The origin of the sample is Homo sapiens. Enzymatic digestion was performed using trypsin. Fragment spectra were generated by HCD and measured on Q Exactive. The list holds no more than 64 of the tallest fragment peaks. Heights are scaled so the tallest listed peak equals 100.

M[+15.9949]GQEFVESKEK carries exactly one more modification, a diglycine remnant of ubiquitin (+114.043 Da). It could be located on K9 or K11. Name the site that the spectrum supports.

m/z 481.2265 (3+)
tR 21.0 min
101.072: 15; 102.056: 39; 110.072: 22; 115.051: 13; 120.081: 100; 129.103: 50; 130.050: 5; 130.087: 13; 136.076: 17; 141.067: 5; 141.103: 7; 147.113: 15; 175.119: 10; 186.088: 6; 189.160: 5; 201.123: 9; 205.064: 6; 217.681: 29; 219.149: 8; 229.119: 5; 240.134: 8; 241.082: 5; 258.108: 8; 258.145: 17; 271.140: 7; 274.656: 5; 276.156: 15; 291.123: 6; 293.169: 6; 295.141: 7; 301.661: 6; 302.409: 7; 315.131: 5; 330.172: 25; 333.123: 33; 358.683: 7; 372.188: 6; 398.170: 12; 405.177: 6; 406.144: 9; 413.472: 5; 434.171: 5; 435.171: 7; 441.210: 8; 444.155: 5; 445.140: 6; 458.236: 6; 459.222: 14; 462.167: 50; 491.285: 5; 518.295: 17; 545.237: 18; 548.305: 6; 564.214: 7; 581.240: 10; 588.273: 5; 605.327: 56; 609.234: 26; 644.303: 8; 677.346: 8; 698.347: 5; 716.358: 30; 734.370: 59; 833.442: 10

The modification sits at K9, so the peptide is M[+15.9949]GQEFVESK[+114.0429]EK. Ion(s) y1 at 147.113 and y2 at 276.156: match for K9, no match for K11.

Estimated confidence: near certain
Peak identities: [(101.072, "Imm-Q"), (102.056, "Imm-E"), (120.081, "Imm-F"), (129.103, "y1-H2O"), (130.087, "y1-NH3"), (141.067, "b2-CH4SO"), (147.113, "y1"), (186.088, "int. GQ"), (201.123, "int. VE-CO"), (205.064, "b2"), (229.119, "int. VE"), (258.108, "int. QE"), (258.145, "y2-H2O"), (276.156, "y2"), (315.131, "int. GQE"), (333.123, "b3"), (358.683, "y5-H2O++"), (372.188, "int. K[+114.0429]E"), (398.170, "b4-CH4SO"), (405.177, "int. QEF"), (434.171, "a4"), (441.210, "int. ESK[+114.0429]-H2O"), (444.155, "b4-H2O"), (445.140, "b4-NH3"), (459.222, "int. ESK[+114.0429]"), (462.167, "b4"), (518.295, "y3"), (545.237, "b5-CH4SO"), (581.240, "a5"), (605.327, "y4"), (609.234, "b5"), (644.303, "b6-CH4SO"), (716.358, "y5-H2O"), (734.370, "y5"), (833.442, "y6")]